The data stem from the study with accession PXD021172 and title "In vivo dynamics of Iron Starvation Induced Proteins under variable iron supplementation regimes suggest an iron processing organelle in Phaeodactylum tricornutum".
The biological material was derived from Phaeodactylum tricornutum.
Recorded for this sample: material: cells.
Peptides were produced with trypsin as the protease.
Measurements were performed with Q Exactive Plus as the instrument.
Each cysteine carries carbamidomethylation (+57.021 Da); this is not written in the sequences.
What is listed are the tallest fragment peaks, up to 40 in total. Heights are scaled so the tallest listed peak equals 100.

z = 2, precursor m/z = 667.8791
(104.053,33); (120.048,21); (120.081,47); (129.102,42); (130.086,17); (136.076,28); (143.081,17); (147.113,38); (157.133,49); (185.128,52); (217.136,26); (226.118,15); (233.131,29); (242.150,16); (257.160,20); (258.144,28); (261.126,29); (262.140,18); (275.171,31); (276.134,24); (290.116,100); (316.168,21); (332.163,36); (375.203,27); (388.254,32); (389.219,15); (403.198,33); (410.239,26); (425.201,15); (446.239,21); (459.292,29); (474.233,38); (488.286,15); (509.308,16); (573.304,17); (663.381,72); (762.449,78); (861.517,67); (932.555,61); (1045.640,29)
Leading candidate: AAM[Oxidation]LAVVGFALQK
Reliability: 0.99
Other possibilities: n/a
Modified residues: oxidation on M3
Chemical formula: C61H103N15O16S
Calculated monoisotopic mass: 1333.7428 Da
Precursor mass error: +0.6 ppm
Cleavages seen: 10 of 12
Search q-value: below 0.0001
Protein: Uncharacterized protein (PTTT1_LOCUS32895, A0A8J9X8U2)
Location: 97-109
Observed mass: 1333.744 Da
Peak identities: b3 (290.12) | y7 (762.45) | y6 (663.38) | y8 (861.52) | y9 (932.56) | int(LA) (185.13) | int(LA-CO) (157.13) | immonium F (120.08) | y1-H2O (129.10) | b5 (474.23) | y1 (147.11) | int(AM[Oxidation]L) (332.16) | b4 (403.20) | immonium M (104.05) | y3 (388.25) | y2 (275.17) | int(M[Oxidation]L-CO) (233.13) | y10 (1045.64) | y4 (459.29) | int(M[Oxidation]L) (261.13) | y2-NH3 (258.14) | a4 (375.20) | b5-CH4SO (410.24) | int(GFA) (276.13) | a5 (446.24) | y2-H2O (257.16) | b6 (573.30) | y1-NH3 (130.09) | b2 (143.08) | b6-CH4SO (509.31) | int(LQ) (242.15) | int(GFAL) (389.22) | b3-CH4SO (226.12)